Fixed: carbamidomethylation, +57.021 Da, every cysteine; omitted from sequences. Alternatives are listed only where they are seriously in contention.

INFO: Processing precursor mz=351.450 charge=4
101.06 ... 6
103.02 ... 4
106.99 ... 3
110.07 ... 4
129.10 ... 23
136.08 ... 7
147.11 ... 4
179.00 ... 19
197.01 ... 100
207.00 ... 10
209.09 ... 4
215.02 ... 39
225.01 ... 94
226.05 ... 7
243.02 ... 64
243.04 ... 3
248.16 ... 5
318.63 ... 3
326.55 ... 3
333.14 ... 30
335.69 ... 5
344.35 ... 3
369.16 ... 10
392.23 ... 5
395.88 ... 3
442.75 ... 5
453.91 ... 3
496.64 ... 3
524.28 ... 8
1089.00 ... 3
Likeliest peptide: LNKYTLHRETK [probable, 90%]
Modified residues: none
Molecular formula: C62H103N19O18
Monoisotopic mass: 1401.7728 Da
Matched intensity: 14%
Bond coverage: 6 of 10
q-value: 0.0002
Species: Staphylococcus aureus
Precursor neutral mass: 1401.771 Da
Order taken from the database: L1-K3, H7-E9
Peak assignments: 147.11 y1, 248.16 y2, 335.69 y5²⁺, 392.23 y6²⁺, 442.75 y7²⁺, 524.28 y8²⁺, 129.10 y1-H2O, 110.07 imm. H, 136.08 imm. Y

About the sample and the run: Species of origin: Staphylococcus aureus. Sample details: material: cytoplasmic proteins; method: label-free nanoLC-MS/MS. Proteolytic enzyme: trypsin.